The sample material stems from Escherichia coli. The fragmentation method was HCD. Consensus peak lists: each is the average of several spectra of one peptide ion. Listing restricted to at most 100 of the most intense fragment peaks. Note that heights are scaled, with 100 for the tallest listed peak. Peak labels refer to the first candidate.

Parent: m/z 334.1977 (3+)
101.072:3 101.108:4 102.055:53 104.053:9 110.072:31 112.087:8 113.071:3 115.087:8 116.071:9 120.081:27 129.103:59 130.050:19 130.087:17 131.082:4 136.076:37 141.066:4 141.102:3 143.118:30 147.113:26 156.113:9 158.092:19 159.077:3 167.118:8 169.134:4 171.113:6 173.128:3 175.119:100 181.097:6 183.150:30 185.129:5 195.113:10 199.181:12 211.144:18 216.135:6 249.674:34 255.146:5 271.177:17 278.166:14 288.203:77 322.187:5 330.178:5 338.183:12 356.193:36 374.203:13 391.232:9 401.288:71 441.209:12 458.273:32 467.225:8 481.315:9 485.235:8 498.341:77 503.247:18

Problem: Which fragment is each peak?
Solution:
175.12	y1 +R
288.20	y2 +I
401.29	y3 +L
498.34	y4 +P
249.67	y4^2
216.14	b2 +KS
374.20	b4 +GT
503.25	b5 +E
158.09	y1-NH3
271.18	y2-NH3
481.32	y4-NH3
255.15	b3-H2O
356.19	b4-H2O
485.24	b5-H2O
101.11	a1
131.08	internal-GT-CO
141.07	internal-GT-H2O
159.08	internal-GT
183.15	internal-PL-CO
211.14	internal-PL
102.06	E immonium
112.09	R-NH3 immonium

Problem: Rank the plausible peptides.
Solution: {"KSGTEPLIR": "99%"}

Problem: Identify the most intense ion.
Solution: You are looking at y1 at m/z 175.119, which corresponds to the last residue (R), charge 1+.

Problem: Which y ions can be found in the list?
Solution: y1, y2, y3 and y4.